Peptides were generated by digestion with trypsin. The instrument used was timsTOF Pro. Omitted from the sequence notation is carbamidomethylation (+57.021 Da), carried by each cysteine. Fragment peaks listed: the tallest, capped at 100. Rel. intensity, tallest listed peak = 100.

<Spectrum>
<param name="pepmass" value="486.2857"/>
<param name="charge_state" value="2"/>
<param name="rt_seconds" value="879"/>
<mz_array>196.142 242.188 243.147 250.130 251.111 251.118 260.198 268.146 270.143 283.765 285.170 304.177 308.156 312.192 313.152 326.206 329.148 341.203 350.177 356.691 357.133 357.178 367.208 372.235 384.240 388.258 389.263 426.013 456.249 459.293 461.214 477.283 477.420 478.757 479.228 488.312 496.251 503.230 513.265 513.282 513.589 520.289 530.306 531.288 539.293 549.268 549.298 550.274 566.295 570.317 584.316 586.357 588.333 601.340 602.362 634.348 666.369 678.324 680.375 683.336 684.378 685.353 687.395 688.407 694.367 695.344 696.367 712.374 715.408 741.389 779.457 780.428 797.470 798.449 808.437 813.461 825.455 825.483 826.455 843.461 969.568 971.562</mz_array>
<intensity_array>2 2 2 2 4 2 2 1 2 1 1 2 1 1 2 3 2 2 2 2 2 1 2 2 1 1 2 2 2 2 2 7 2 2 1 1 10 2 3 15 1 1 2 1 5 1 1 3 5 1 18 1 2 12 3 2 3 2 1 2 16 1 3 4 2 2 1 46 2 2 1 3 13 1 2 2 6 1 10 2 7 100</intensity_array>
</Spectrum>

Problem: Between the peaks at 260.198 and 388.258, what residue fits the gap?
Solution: With a residue mass of 128.059, glutamine (Q) matches the gap of 128.060.

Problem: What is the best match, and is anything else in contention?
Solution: QRVEAQLK
ID confidence: very strong

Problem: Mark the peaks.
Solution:
242.188: y2-H2O
260.198: y2
268.146: b2-NH3
285.170: b2
329.148: int EAQ
356.691: b6^2
367.208: b3-NH3
384.240: b3
388.258: y3
459.293: y4
477.283: precursor-H2O^2
496.251: b4-NH3
513.282: b4
566.295: b5-H2O
570.317: y5-H2O
584.316: b5
588.333: y5
684.378: a6
687.395: y6
694.367: b6-H2O
695.344: b6-NH3
712.374: b6
808.437: b7-NH3
825.455: b7
825.483: y7-H2O
971.562: precursor

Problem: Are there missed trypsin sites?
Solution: 1, C-terminal to R2.

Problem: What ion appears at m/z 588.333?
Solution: m/z 588.333 is y5: the last 5 residues (EAQLK), charge 1+.

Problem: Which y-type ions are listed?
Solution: y2, y3, y4, y5 and y6.

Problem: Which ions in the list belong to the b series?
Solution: b2, b3, b4, b5, b6 and b7.